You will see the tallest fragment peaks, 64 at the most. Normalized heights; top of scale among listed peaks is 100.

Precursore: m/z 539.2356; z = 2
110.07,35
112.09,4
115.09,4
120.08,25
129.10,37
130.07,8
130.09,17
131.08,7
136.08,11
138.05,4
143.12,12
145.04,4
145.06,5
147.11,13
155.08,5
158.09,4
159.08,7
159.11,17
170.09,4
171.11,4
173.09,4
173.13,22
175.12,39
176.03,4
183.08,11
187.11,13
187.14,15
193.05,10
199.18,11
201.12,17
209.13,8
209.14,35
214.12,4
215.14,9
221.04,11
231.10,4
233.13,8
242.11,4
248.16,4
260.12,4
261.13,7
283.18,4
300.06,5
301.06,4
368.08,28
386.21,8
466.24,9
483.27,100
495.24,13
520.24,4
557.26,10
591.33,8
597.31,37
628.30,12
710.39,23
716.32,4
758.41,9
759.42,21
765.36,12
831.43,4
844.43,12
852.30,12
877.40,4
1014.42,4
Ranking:
1. C(mmts)AM(ox)LNPPNR, almost certain
PTMs: methylthio (MMTS) blocking on C1 and oxidation on M3
Formula: C42H72N14O13S3
Calculated mass: 1076.4565 Da
Cleavages seen: 6 of 8
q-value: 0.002
Measured neutral mass: 1076.457 Da
Order taken from the database: C1-A2, P7-N8
Interpreted peaks: 112.09 [immonium R-NH3] | 158.09 [y_1-NH3] | 175.12 [y_1] | 193.05 [a_2] | 221.04 [b_2] | 368.08 [b_3] | 386.21 [y_3] | 466.24 [y_4-NH3] | 483.27 [y_4] | 597.31 [y_5] | 710.39 [y_6]

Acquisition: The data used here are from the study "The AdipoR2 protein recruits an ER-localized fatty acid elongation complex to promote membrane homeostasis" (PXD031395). Species in the dataset: Caenorhabditis elegans and Homo sapiens. Digestion was done with trypsin. Spectra were acquired by HCD fragmentation.